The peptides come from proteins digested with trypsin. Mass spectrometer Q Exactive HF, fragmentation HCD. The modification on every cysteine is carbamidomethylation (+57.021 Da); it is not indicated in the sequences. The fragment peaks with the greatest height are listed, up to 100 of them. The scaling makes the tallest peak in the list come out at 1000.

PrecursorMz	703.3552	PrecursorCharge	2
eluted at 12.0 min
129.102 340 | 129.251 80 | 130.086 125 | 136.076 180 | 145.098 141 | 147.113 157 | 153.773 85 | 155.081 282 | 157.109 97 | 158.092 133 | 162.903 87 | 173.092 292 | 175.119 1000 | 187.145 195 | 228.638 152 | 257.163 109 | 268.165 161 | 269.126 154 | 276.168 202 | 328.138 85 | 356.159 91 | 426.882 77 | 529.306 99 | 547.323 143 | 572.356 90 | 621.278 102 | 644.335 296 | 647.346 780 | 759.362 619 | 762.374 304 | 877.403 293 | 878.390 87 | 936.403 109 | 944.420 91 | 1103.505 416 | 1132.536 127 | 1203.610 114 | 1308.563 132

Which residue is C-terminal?
Arginine, symbol R.

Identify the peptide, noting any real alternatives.
ATISRDDGQSTVR
Posterior probability: 85%

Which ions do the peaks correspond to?
175.119 = y_1 | 647.346 = y_6 | 762.374 = y_7 | 877.403 = y_8 | 173.092 = b_2 | 529.306 = b_5 | 644.335 = b_6 | 759.362 = b_7 | 157.109 = y_1-H2O | 158.092 = y_1-NH3 | 257.163 = y_2-NH3 | 1103.505 = y_10-NH3 | 155.081 = b_2-H2O | 268.165 = b_3-H2O | 145.098 = a_2

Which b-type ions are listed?
b2, b5, b6 and b7.

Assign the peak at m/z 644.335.
Identity of m/z 644.335: b_6 - the first 6 residues (ATISRD), charge 1+.